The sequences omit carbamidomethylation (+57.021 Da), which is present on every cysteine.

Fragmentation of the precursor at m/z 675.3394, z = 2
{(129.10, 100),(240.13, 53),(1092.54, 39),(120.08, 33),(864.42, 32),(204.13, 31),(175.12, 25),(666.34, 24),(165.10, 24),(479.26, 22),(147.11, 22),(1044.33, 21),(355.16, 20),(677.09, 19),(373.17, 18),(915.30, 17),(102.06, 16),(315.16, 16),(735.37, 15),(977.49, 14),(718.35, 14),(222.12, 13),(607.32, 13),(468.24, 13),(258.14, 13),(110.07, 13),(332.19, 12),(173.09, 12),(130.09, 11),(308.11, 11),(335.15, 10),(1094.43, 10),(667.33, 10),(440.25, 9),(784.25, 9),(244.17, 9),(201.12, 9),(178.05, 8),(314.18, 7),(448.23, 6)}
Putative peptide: EKDIEQQFQGK
Estimated confidence: very high
Mods: none
Elemental formula: C58H92N16O21
Precursor error: +1.4 ppm
From protein: Ubiquitin carboxyl-terminal hydrolase 40 (USP40, Q9NVE5)
Protein's organism: Homo sapiens
Observed mass: 1348.664 Da
Assigned peaks: 129.10 [y1-H2O]; 240.13 [b2-H2O]; 1092.54 [y9]; 120.08 [imm(F)]; 864.42 [y7]; 204.13 [y2]; 666.34 [parent-H2O++]; 479.26 [y4]; 147.11 [y1]; 355.16 [b3-H2O]; 373.17 [b3]; 102.06 [a1]; 315.16 [y3-NH3]; 735.37 [y6]; 977.49 [y8]; 718.35 [y6-NH3]; 607.32 [y5]; 468.24 [b4-H2O]; 258.14 [b2]; 332.19 [y3]; 130.09 [y1-NH3]

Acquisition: In terms of species, the sample is from Homo sapiens. The sample: material: ejaculated spermatozoa. Cleavage enzyme: trypsin. Fragmentation = HCD.